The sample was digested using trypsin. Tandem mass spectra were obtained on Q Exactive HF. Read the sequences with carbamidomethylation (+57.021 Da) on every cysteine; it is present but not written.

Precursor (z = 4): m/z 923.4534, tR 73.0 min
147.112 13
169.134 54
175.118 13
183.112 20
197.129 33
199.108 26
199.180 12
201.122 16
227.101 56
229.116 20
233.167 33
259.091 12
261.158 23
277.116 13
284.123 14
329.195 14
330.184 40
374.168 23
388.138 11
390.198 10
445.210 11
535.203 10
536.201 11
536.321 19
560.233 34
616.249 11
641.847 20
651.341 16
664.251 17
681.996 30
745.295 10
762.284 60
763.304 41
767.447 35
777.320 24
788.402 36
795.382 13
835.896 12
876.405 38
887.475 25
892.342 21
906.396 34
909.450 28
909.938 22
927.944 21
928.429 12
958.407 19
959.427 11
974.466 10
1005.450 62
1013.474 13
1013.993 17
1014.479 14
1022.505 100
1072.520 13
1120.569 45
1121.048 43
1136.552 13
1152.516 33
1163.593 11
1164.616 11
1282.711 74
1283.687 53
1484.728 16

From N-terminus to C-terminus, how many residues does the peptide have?
Its length is 32 residues.

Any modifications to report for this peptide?
Nope.

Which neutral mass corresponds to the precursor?
Applying (m/z − 1.00728) × 4 yields 3689.784 Da.

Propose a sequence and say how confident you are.
IFEEEEVEFISVPVPEFADSDPANIVHDFNKK, probability 99%

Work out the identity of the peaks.
y1 = 147.112, int(VP-CO) = 169.134, int(IS-H2O) = 183.112, int(VP) = 197.129, int(PE-CO) = 199.108, int(IS) = 201.122, int(PE) = 227.101, int(EV) = 229.116, a2 = 233.167, int(EE) = 259.091, b2 = 261.158, int(FE) = 277.116, int(DPA) = 284.123, int(PEF) = 374.168, b3 = 390.198, int(PEFA) = 445.210, int(FEEE) = 535.203, y4 = 536.321, int(PEFAD) = 560.233, y11^2+ = 641.847, y5 = 651.341, y18^3+ = 681.996, b6 = 777.320, y6 = 788.402, y15^2+ = 835.896, b7 = 876.405, y7 = 887.475, y16^2+ = 909.450, b8 = 1005.450, y18-H2O^2+ = 1013.474, y18-NH3^2+ = 1013.993, y18^2+ = 1022.505, y20^2+ = 1120.569, b9 = 1152.516, y11 = 1282.711, y13 = 1484.728

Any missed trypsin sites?
The number of missed sites is 1: after K31.

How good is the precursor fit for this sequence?
The mass error is +1.8 ppm, as the calculated m/z is 923.4517.

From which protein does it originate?
Integral membrane protein 2B (ITM2B, Q9Y287), residues 121 to 152.